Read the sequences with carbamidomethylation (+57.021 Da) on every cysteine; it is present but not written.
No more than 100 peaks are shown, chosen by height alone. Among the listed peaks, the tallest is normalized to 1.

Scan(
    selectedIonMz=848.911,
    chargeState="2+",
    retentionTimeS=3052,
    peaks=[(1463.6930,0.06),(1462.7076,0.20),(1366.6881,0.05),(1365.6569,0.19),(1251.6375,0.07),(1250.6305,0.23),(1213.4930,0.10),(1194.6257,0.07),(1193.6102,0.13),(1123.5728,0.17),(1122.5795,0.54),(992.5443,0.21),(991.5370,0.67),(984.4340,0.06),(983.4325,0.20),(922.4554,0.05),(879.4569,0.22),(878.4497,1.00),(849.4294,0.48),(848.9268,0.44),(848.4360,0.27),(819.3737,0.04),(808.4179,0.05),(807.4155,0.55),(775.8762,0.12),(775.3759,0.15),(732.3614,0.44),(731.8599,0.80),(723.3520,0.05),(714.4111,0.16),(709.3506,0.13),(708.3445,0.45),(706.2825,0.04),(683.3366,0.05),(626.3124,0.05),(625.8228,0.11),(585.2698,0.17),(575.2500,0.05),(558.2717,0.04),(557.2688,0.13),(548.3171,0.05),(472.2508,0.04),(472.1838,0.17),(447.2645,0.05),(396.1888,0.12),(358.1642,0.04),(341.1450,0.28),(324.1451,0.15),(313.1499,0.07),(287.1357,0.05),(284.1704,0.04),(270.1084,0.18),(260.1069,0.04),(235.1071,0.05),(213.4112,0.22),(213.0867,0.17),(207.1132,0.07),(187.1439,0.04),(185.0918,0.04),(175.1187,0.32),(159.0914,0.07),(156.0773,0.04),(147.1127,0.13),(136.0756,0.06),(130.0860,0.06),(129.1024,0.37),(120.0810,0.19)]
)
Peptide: FSPDGAMLAVCTGSKR, near certain
Mods: only the fixed ones
Chemical formula: C71H117N21O23S2
Theoretical neutral mass: 1695.8073 Da
Cleavages seen: 13 of 15
Species: Dreissena polymorpha
Observed mass: 1695.807 Da
Stretches of unproven order: G13-K15
Fragment assignments: 120.0810 (imm F), 175.1187 (y1), 185.0918 (internal-SP), 207.1132 (a2), 213.0867 (internal-PD), 235.1071 (b2), 260.1069 (internal-VC), 270.1084 (internal-PDG), 341.1450 (internal-PDGA), 447.2645 (y4), 472.1838 (internal-PDGAM), 548.3171 (y5), 575.2500 (b6), 585.2698 (internal-PDGAML), 625.8228 (y12(2+)), 683.3366 (y13(2+)), 706.2825 (b7), 708.3445 (y6), 709.3506 (y6 M+1), 723.3520 (y14-17(2+)), 731.8599 (y14(2+)), 732.3614 (y14(2+) M+1), 775.3759 (y15(2+)), 775.8762 (y15(2+) M+1), 807.4155 (y7), 808.4179 (y7 M+1), 819.3737 (b8), 878.4497 (y8), 879.4569 (y8 M+1), 991.5370 (y9), 992.5443 (y9 M+1), 1122.5795 (y10), 1193.6102 (y11), 1250.6305 (y12), 1251.6375 (y12 M+1), 1365.6569 (y13), 1462.7076 (y14)

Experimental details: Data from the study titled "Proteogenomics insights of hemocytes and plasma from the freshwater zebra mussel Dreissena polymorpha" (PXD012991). Sample origin: Dreissena polymorpha. Protease for the digest: trypsin. Spectra from Q Exactive.